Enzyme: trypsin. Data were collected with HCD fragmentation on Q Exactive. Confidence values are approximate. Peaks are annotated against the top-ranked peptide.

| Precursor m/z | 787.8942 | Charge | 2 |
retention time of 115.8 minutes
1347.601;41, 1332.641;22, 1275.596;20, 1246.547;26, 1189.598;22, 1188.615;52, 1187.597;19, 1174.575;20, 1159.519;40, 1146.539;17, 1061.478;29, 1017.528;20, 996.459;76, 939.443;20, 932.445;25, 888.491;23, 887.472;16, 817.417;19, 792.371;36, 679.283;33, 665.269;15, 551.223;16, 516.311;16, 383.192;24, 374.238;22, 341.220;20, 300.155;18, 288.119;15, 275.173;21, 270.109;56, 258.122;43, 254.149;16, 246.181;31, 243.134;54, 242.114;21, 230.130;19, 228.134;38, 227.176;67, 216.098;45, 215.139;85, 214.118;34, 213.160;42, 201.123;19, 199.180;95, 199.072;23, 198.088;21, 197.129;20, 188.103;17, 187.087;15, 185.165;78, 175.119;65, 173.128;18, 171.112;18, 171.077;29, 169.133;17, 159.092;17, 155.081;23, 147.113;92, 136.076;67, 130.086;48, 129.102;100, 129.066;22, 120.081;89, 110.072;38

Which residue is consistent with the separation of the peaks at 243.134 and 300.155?
Observed difference: 57.021. Matching residue: glycine (G). Residue mass: 57.021.

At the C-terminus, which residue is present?
That is lysine (K).

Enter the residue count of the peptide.
14 residues.

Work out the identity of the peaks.
129.102,y1-18
130.086,y1-17
147.113,y1
159.092,imm(W)
215.139,a2
243.134,b2
270.109,int(EGT-18)
275.173,y2
288.119,int(EGT)
300.155,b3
374.238,y3
383.192,b4-18
516.311,y5
817.417,y7
932.445,y8
1061.478,y9
1174.575,y10
1275.596,y11
1332.641,y12

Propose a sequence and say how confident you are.
IEGTLEDWDAAVQK [high, 90%]

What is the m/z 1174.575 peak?
You are looking at y10 at m/z 1174.575, which corresponds to the last 10 residues (LEDWDAAVQK), charge 1+.

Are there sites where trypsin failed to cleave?
No missed cleavages.